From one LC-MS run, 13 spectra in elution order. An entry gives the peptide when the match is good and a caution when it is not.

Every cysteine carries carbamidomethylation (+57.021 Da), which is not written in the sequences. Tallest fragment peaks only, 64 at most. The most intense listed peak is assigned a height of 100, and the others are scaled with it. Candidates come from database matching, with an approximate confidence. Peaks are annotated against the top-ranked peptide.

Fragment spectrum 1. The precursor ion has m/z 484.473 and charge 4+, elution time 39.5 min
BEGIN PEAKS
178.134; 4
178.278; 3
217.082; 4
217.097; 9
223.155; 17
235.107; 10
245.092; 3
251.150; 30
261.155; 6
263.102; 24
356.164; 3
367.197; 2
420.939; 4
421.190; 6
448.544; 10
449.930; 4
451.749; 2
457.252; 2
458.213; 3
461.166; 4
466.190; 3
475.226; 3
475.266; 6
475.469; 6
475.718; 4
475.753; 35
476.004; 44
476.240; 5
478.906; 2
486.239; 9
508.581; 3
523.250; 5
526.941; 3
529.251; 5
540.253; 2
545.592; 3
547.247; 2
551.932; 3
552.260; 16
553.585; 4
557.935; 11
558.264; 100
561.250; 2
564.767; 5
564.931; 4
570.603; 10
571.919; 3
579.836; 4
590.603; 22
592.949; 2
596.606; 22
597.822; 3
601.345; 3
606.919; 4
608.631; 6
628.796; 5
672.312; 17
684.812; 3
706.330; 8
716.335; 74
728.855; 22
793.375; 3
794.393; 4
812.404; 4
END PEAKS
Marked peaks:
529.251 y8++
564.767 y9++ +A
628.796 y10++ +Q
672.312 y11++ +S
448.544 y11+++
728.855 y12++ +L
486.239 y12+++
793.375 y13++ +E
558.264 y14+++ +S
596.606 y15+++ +D
263.102 b2 +FD
245.092 b2-H2O
461.166 b4-H2O
235.107 a2
Peptide: FDSELSQAHEETQ[Deamidated]REK (prob. 80%)

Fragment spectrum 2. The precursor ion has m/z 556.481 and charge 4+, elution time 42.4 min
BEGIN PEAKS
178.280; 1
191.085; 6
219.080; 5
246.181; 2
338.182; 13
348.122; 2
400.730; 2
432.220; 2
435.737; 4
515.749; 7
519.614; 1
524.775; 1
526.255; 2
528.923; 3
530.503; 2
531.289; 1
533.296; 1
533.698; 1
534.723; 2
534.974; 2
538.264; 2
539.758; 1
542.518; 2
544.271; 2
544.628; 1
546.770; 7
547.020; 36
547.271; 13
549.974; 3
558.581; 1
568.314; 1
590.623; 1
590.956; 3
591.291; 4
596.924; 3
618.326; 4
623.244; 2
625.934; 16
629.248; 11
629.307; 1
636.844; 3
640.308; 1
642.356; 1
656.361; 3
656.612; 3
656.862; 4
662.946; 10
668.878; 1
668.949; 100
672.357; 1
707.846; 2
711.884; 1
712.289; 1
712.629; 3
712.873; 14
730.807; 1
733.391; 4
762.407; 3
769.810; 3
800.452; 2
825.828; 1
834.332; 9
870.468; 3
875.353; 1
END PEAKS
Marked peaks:
338.182 y2 +YR
712.289 y6
875.353 y7 +Y
730.807 y12++
558.581 y14+++ +GR
596.924 y15+++ +N[Deamidated]
625.934 y16+++ +S
668.949 y17+++ +E
712.629 y18+++ +M
534.723 y18++++
219.080 b2 +SM
348.122 b3 +E
629.248 b17+++
191.085 a2
534.974 y18++++ isotope
Peptide: SMESN[Deamidated]GRPSTHYYGDSDYR (prob. 70%)

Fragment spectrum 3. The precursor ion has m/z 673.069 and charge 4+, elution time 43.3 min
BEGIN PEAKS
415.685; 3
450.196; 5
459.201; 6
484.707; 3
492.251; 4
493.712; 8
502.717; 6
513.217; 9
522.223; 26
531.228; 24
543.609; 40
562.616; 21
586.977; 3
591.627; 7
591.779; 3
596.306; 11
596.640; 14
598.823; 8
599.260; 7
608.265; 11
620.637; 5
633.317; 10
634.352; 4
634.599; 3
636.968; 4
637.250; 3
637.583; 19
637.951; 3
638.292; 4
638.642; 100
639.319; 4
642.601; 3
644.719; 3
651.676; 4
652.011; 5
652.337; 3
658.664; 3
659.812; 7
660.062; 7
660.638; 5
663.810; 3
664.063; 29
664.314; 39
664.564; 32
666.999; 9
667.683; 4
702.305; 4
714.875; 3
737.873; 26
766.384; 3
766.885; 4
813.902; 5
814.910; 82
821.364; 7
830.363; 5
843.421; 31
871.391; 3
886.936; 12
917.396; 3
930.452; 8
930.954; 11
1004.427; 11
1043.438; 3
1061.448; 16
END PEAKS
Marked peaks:
737.873 y12++
492.251 y12+++
766.384 y13++ +G
814.910 y14++ +P
543.609 y14+++
843.421 y15++ +G
562.616 y15+++
886.936 y16++ +S
591.627 y16+++
930.452 y17++ +S
620.637 y17+++
702.305 b6
830.363 b7 +Q
415.685 b7++
917.396 b8 +S
459.201 b8++
1004.427 b9 +S
502.717 b9++
1061.448 b10 +G
531.228 b10++
608.265 b12++ +PG
450.196 b8-H2O++
493.712 b9-H2O++
1043.438 b10-H2O
522.223 b10-H2O++
599.260 b12-H2O++
766.885 y13++ isotope
930.954 y17++ isotope
Peptide: ERESAEQSSGPGPSLRPQNSTTW[Dioxidation]R (prob. 30%)

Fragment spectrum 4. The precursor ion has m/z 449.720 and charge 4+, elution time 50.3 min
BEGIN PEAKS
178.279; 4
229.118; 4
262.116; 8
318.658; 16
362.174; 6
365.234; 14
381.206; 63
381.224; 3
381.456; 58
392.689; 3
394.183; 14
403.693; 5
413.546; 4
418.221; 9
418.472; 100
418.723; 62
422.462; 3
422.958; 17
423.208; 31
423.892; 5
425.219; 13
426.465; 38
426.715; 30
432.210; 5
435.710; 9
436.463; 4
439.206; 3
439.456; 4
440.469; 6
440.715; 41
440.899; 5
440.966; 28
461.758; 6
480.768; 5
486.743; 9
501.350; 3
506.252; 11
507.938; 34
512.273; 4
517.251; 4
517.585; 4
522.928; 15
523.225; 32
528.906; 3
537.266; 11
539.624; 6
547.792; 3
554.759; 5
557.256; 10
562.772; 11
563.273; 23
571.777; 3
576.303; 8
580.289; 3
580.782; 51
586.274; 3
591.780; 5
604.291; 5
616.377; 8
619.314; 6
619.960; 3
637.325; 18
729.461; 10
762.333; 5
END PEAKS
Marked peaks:
486.743 y8++
537.266 y9++ +T
580.782 y10++ +S
637.325 y11++ +I
425.219 y11+++
394.183 b5
523.225 b6 +E
262.116 b6++
318.658 b7++ +I
362.174 b8++ +S
571.777 y10-H2O++
403.693 b9-H2O++
Peptide: HGAGAEISTVHPEQ[Deamidated]YAK (prob. 35%)

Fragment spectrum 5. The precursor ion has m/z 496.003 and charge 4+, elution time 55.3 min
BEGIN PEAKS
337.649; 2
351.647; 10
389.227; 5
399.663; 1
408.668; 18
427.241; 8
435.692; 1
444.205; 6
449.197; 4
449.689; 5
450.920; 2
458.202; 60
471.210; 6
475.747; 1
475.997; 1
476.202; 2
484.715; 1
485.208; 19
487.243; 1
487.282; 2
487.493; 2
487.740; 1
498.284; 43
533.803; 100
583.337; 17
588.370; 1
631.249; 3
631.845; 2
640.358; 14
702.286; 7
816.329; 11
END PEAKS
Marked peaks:
588.370 y6
498.284 y10++
533.803 y11++ +A
583.337 y12++ +V
389.227 y12+++
640.358 y13++ +N
427.241 y13+++
450.920 y14+++ +A
631.249 b5
702.286 b6 +A
351.647 b6++
816.329 b7 +N
408.668 b7++
458.202 b8++ +V
631.845 y13-NH3++
399.663 b7-H2O++
449.197 b8-H2O++
449.689 b8-NH3++
484.715 b9-H2O++
485.208 b9-NH3++
Peptide: M[Oxidation]RPDDANVAGNVHGGTILK (prob. 85%)
PTMs: oxidation on M1; Formula: C82H137N27O28S; Monoisotopic mass: 1979.9847 Da; Share of listed intensity explained: 93%; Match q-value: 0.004; Taxon: Mus musculus

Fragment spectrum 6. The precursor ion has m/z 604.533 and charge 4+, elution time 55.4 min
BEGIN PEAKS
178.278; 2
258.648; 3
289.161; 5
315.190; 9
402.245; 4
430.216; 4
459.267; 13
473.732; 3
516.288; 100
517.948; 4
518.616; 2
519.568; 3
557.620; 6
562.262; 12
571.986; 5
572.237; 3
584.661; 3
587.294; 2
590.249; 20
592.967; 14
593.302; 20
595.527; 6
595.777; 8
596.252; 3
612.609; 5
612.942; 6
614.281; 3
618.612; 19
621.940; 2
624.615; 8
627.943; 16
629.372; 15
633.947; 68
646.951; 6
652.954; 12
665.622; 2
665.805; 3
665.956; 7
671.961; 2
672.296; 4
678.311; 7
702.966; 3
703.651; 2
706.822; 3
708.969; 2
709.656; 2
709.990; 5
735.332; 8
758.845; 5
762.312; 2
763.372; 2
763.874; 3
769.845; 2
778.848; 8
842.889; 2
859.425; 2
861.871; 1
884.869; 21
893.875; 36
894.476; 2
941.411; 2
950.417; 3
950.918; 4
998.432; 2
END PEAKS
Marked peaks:
289.161 y2 +NR
402.245 y3 +I
459.267 y4 +G
516.288 y5 +G
258.648 y5++
629.372 y6 +I
315.190 y6++
859.425 y8 +N[Deamidated]D
430.216 y8++
473.732 y9++ +S
614.281 b10++
678.311 b11++ +Q
706.822 b12++ +G
735.332 b13++ +G
778.848 b14++ +S
519.568 b14+++
893.875 b16++ +N[Deamidated]D
596.252 b16+++
950.417 b17++ +I
633.947 b17+++
652.954 b18+++ +G
671.961 b19+++ +G
709.656 b20+++ +I
769.845 b14-H2O++
884.869 b16-H2O++
941.411 b17-H2O++
998.432 b19-H2O++
672.296 b19+++ isotope
709.990 b20+++ isotope
950.918 b17++ isotope
Peptide: VRFEP[Oxidation]GMHEQQGGSN[Deamidated]DIGGINR (prob. 45%) or VRFEPGM[Oxidation]HEQQGGSN[Deamidated]DIGGINR (prob. 40%)
These differ only in where the modification sits.
Taxon: Mus musculus

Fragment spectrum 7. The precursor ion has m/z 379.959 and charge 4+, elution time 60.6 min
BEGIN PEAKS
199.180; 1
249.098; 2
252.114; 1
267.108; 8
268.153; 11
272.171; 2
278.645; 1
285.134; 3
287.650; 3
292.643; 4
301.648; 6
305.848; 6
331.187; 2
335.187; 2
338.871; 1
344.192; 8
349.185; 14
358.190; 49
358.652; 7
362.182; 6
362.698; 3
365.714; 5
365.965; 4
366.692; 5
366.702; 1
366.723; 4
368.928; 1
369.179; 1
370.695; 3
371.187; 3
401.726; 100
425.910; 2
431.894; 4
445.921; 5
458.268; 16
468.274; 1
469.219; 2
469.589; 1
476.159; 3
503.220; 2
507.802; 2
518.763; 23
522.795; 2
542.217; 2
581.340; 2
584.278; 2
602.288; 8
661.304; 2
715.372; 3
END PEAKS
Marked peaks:
401.726 y7++
268.153 y7+++
458.268 y8++ +L
305.848 y8+++
507.802 y9++ +V
338.871 y9+++
503.220 b5
252.114 b5++
602.288 b6 +V
301.648 b6++
715.372 b7 +L
358.190 b7++
344.192 y6-H2O++
584.278 b6-H2O
292.643 b6-H2O++
349.185 b7-H2O++
Peptide: GRSN[Deamidated]SVLPFKPEGK (prob. 55%)

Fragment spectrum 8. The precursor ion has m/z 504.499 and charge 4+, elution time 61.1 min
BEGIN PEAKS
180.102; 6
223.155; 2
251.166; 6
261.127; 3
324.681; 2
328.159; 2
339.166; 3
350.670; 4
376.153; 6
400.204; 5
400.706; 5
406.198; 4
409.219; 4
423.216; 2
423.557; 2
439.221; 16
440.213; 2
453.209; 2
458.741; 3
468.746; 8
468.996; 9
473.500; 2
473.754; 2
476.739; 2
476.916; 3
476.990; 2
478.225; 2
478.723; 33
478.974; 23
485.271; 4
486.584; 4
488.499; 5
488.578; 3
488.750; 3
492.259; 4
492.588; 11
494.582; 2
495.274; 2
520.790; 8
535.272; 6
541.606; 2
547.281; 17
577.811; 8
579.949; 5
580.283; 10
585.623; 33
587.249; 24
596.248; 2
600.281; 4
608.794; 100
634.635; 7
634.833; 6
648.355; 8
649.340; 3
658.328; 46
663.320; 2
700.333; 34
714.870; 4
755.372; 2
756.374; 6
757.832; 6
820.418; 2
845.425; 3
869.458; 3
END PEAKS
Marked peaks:
251.166 y5++
458.741 y8++ +HYD
580.283 y10++ +NE
608.794 y11++ +G
406.198 y11+++
658.328 y12++ +V
439.221 y12+++
714.870 y13++ +I
476.916 y13+++
820.418 y15++ +PN
547.281 y15+++
585.623 y16+++ +D
634.635 y17+++ +M[Oxidation]
261.127 b2 +IM[Oxidation]
376.153 b3 +D
587.249 b5 +PN
700.333 b6 +I
757.832 b13++
600.281 y11-NH3++
488.499 p-CH4SO++++
440.213 internal-DPNI
488.750 p-CH4SO++++ isotope
Peptide: IM[Oxidation]DPNIVGNEHYDVARGV (prob. 90%)
PTMs: oxidation on M2; Formula: C86H135N25O29S; Monoisotopic mass: 2013.9578 Da; Share of listed intensity explained: 61%; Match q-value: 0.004; Taxon: Mus musculus

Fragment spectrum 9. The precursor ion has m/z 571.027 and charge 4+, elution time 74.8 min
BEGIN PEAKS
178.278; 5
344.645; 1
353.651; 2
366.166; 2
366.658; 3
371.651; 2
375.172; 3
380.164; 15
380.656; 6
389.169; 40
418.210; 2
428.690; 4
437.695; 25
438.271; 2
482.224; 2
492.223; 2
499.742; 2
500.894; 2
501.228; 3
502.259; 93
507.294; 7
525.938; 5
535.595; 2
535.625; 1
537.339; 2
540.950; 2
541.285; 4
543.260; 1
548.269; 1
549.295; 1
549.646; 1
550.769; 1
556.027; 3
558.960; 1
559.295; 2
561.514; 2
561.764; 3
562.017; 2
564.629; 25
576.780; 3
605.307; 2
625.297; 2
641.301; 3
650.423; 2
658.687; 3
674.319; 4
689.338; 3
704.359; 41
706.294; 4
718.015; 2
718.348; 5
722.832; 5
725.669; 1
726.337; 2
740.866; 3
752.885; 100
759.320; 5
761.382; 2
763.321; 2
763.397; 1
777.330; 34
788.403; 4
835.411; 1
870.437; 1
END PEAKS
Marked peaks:
704.359 y12++
752.885 y13++ +P
502.259 y13+++
788.403 y14++ +A
525.938 y14+++
689.338 y17+++ +HW[Trp->Kynurenin]Y
706.294 b5
353.651 b5++
777.330 b6 +A
389.169 b6++
437.695 b7++ +P
344.645 b5-H2O++
759.320 b6-H2O
380.164 b6-H2O++
380.656 b6-NH3++
428.690 b7-H2O++
Peptide: NTHW[Trp->Kynurenin]YAPPERTESFDVVTK (prob. 35%)

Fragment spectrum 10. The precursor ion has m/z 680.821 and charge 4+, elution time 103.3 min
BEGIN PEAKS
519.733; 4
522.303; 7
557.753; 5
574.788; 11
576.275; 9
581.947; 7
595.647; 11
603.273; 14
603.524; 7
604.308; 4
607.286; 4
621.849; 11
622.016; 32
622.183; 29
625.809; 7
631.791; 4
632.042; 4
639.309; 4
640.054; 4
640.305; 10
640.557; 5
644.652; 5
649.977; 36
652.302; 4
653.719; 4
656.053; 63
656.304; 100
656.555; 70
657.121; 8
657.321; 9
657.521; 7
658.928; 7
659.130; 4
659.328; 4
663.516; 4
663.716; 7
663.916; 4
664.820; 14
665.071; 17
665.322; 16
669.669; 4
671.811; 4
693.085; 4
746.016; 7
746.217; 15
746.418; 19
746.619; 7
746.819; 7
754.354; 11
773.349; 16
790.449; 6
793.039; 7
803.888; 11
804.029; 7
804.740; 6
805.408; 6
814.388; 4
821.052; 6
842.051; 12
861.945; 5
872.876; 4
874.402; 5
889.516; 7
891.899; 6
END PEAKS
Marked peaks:
574.788 y9++
639.309 y10++ +E
754.354 y12++ +TE
803.888 y13++ +V
581.947 y14+++ +H
649.977 y16+++ +FG
793.039 y20+++
842.051 y21+++ +M[Oxidation]
631.791 y21++++
874.402 y22+++ +P
656.053 y22++++
773.349 b7
557.753 b10++ +FGH
607.286 b11++ +V
664.820 p-CH4SO++++
632.042 y21++++ isotope
656.304 y22++++ isotope
656.555 y22++++ 2nd isotope
665.071 p-CH4SO++++ isotope
665.322 p-CH4SO++++ 2nd isotope
Peptide: VPM[Oxidation]NTVDFGHVTEEW[Oxidation]RDLQSAEK (prob. 30%)

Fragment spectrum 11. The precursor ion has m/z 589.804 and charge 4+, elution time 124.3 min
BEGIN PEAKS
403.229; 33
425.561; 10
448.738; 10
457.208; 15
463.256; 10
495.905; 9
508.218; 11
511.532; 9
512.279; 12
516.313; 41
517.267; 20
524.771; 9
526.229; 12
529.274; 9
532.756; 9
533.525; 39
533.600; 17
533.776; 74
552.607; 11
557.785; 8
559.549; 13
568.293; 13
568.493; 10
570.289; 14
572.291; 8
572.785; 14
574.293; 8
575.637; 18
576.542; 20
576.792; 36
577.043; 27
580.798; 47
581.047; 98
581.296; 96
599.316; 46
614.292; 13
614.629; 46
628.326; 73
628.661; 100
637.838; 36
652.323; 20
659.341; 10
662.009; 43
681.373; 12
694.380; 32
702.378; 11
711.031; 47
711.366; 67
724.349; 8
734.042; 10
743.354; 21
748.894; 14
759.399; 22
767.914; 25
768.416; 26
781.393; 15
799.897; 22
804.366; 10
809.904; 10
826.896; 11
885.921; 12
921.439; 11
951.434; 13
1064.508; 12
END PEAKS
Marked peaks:
448.738 y8++
517.267 y9++ +H
581.296 y10++ +Q
637.838 y11++ +L
425.561 y11+++
694.380 y12++ +L
463.256 y12+++
767.914 y13++ +F
512.279 y13+++
575.637 y14+++ +W[Trp->Kynurenin]
599.316 y15+++ +A
628.326 y16+++ +S
662.009 y17+++ +T
711.031 y18+++ +F
533.525 y18++++
557.785 y19++++ +P
572.291 y10-H2O++
572.785 y10-NH3++
759.399 y13-NH3++
457.208 b4-NH3
614.292 b6-H2O
804.366 b7-H2O
951.434 b8-H2O
533.776 y18++++ isotope
628.661 y16+++ isotope
711.366 y18+++ isotope
768.416 y13++ isotope
Peptide: QPFTSAW[Trp->Kynurenin]FLLQHAQNTHGLR (prob. 90%)
PTMs: oxidation to kynurenine on W7; Formula: C107H158N32O29; Monoisotopic mass: 2355.1872 Da; Share of listed intensity explained: 56%; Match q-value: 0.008; Taxon: Mus musculus

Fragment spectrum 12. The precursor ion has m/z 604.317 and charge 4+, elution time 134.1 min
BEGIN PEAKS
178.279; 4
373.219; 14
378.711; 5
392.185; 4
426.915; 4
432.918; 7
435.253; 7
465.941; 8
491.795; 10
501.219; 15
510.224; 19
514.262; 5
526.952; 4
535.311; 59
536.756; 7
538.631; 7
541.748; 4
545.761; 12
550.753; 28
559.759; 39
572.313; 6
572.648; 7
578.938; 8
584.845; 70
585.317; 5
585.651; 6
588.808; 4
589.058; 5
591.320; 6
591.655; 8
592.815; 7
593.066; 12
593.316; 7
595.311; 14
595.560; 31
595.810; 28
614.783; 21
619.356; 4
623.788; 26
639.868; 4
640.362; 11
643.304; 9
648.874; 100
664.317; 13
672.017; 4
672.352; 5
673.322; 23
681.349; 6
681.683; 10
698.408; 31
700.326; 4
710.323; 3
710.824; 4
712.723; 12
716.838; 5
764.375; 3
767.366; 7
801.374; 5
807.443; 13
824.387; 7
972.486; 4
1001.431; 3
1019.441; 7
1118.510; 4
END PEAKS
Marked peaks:
373.219 y3 +PTR
619.356 y5 +FV
378.711 y6++ +H
435.253 y7++ +L
491.795 y8++ +L
535.311 y9++ +S
584.845 y10++ +V
648.874 y11++ +Q
432.918 y11+++
698.408 y12++ +V
465.941 y12+++
807.443 y13++ +W[Dioxidation]
538.631 y13+++
572.313 y14+++ +T
591.320 y15+++ +G
514.262 b4
643.304 b5 +E
700.326 b6 +G
801.374 b7 +T
1019.441 b8 +W[Dioxidation]
510.224 b8++
1118.510 b9 +V
559.759 b9++
623.788 b10++ +Q
673.322 b11++ +V
716.838 b12++ +S
681.349 b17+++
639.868 y11-H2O++
640.362 y11-NH3++
392.185 b7-H2O++
1001.431 b8-H2O
501.219 b8-H2O++
550.753 b9-H2O++
614.783 b10-H2O++
664.317 b11-H2O++
764.375 b13-H2O++
572.648 y14+++ isotope
591.655 y15+++ isotope
681.683 b17+++ isotope
Peptide: LREDEGTW[Dioxidation]VQVSLLHFVPTR (prob. 90%)
PTMs: dioxidation on W8; Formula: C108H168N30O33; Monoisotopic mass: 2413.2390 Da; Share of listed intensity explained: 75%; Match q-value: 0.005; Taxon: Mus musculus

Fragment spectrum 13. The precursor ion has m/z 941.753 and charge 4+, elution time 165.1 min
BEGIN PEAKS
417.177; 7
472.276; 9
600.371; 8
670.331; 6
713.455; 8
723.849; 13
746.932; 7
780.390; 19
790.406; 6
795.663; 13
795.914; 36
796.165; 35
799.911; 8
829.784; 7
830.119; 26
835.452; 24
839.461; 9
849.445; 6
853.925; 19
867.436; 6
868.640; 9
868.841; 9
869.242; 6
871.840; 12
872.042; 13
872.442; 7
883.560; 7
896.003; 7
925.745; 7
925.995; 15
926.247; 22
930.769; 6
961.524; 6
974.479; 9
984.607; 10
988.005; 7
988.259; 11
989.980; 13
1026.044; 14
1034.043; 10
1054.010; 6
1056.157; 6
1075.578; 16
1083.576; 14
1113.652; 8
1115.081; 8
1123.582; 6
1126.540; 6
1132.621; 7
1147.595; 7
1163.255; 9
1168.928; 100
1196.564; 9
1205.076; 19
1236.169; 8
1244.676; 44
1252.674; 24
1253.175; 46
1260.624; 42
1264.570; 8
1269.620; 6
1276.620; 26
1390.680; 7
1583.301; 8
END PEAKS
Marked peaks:
472.276 y4
600.371 y5 +K
713.455 y6 +L
883.560 y8 +GL
984.607 y9 +T
1113.652 y10 +E
839.461 y15++
896.003 y16++ +I
1034.043 y18++ +EM[Oxidation]
1083.576 y19++ +V
1252.674 y22++ +PQL
835.452 y22+++
1260.624 b12
799.911 b15++ +PQL
849.445 b16++ +V
1269.620 b23++
1390.680 b25++ +IE
1168.928 b32+++
670.331 b13-H2O++
925.745 p-CH4SO++++
925.995 p-CH4SO++++ isotope
926.247 p-CH4SO++++ 2nd isotope
1253.175 y22++ isotope
Peptide: GSIMLDREASSLPQLVEM[Oxidation]IADHQIETGLLKPDLK (prob. 55%) or GSIMLDREASSLLQLVEMIADHQIETGLLKPDLK (prob. 35%)

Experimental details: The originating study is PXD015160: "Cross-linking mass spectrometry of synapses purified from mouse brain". The sample material stems from Mus musculus. Proteins were cut into peptides with trypsin. The fragmentation method was CID, and the measurements were made on LTQ Orbitrap.